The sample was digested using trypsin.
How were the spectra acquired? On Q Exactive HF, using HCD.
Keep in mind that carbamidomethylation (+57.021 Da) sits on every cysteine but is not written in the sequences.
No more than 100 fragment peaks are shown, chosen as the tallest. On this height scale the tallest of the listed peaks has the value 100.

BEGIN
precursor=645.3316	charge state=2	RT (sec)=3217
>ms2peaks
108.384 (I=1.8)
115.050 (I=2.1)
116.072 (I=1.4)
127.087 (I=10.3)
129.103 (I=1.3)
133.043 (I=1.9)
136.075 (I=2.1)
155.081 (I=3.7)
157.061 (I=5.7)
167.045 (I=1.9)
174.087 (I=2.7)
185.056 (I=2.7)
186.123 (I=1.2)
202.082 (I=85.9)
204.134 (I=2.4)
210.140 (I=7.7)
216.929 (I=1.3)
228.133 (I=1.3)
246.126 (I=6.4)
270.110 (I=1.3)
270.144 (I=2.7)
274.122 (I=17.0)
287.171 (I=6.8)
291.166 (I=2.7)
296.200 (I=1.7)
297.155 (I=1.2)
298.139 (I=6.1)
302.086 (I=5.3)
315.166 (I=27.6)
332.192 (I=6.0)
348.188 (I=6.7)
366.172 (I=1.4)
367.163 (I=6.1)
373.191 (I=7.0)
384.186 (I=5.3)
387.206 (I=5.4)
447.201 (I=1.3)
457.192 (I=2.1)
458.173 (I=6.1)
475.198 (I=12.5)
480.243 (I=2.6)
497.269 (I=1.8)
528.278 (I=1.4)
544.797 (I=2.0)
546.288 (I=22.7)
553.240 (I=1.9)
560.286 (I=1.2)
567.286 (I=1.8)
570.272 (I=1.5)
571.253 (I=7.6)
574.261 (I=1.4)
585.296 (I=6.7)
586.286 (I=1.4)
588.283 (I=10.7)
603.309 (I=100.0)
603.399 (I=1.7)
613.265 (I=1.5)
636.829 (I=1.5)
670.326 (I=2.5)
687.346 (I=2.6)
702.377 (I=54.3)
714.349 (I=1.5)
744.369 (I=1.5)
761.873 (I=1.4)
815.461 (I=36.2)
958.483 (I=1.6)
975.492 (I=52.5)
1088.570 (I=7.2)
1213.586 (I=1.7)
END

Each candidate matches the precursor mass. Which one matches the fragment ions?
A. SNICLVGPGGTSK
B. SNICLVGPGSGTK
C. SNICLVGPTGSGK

SNICLVGPTGSGK (C). Matched b and y ions stand at 13 for A, 13 for B and 16 for C.

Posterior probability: 0.99
Fragment ions:
y7	603.309
b2	202.082
y8	702.377
y10	975.492
y9	815.461
b3	315.166
y6	546.288
internal IC	274.122
b4	475.198
b5	588.283
internal GP-CO	127.087
b5-NH3	571.253
y11	1088.570
internal CLV	373.191
a3	287.171
y7-H2O	585.296
y4	348.188
internal IC-CO	246.126
b3-NH3	298.139
b4-NH3	458.173
internal ICL	387.206
internal GP	155.081
b2-NH3	185.056
y3	291.166
a2	174.087
b6	687.346
b6-NH3	670.326
y2	204.134
y11 2+	544.797
imm(C(cam))	133.043
b5-H2O	570.272
b7	744.369
y7-NH3	586.286
y6-H2O	528.278
y1-H2O	129.103
a4	447.201
internal NI	228.133
a5	560.286
b3-H2O	297.155
y2-H2O	186.123